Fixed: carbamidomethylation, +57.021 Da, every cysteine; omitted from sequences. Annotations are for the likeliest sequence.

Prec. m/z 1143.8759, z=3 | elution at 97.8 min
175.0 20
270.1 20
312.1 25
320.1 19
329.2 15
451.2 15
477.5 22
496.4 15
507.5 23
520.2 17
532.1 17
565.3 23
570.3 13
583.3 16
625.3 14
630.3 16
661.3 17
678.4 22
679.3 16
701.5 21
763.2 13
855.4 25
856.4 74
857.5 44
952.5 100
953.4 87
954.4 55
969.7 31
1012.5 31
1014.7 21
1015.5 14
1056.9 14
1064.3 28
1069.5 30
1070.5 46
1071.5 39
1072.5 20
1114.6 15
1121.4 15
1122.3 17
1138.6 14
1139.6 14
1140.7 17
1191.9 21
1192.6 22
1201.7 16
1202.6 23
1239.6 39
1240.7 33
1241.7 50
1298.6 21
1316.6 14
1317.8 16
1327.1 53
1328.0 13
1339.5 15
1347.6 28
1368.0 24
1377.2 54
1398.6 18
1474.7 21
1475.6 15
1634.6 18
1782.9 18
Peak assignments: 312.1: y2 +HR, 496.4: y4 +AL, 583.3: y5 +S, 856.4: y8 +GTD, 1070.5: y10 +TI, 1201.7: y11 +M, 1316.6: y12 +D, 1474.7: y14 +GT, 1634.6: y15 +C, 1064.3: y19++, 1192.6: y22++ +GSI, 1241.7: y23++ +V, 1327.1: y25++ +GL, 451.2: b4, 565.3: b5 +N, 678.4: b6 +I, 952.5: y9-NH3, 320.1: b3-H2O, 661.3: b6-NH3, 175.0: y1 or b2, 969.7: y9 or b18-H2O++, 1298.6: y24++ or y12-H2O, 857.5: y8 isotope, 1071.5: y10 isotope, 1475.6: y14 isotope
Match: SSYLNIVGLVGSIDN[+0.9840]DFCGTDMTIGTDSALHR
Assignment confidence: very low
Other candidates: SSYLNIVGLVGSIDNDFCGTDMTIGTDSALHR at M+1 - very low
Measured neutral mass: 3428.606 Da

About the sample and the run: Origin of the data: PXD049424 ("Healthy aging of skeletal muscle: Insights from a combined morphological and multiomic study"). The sample was obtained from Homo sapiens. The sample: material: skeletal muscle biopsy; clinical group: healthy (no neuromuscular disorder); extract: whole tissue protein lysate, tryptic digest. Enzyme used for proteolysis: trypsin. Acquisition: HCD on Orbitrap Fusion Lumos. The fragment scans are low resolution (about ±0.5 m/z).